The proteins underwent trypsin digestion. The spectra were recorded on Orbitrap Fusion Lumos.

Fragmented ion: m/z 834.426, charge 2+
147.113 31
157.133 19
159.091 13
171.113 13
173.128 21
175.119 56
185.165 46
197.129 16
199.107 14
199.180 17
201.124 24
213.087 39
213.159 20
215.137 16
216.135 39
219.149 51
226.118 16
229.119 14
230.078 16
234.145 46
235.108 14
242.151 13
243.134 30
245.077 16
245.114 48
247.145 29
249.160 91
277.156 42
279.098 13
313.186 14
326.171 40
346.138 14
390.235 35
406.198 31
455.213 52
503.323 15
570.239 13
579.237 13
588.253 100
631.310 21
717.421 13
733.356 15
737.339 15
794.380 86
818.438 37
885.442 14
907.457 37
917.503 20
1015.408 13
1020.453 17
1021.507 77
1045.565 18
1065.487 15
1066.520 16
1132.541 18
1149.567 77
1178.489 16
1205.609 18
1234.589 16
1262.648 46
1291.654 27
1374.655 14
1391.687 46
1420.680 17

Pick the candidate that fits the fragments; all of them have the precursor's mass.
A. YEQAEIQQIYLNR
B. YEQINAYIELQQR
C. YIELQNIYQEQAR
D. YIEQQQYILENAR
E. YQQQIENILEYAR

Chosen: C (YIELQNIYQEQAR). A count of matched b and y ions gives 1 for A, 1 for B, 10 for C, 6 for D and 1 for E.

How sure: very strong, 99%
Annotated peaks:
y1: 175.119
y5: 631.310
y6: 794.380
y7: 907.457
y8: 1021.507
y9: 1149.567
y10: 1262.648
y11: 1391.687
b2: 277.156
b3: 406.198
y9-NH3: 1132.541
y11-NH3: 1374.655
a2: 249.160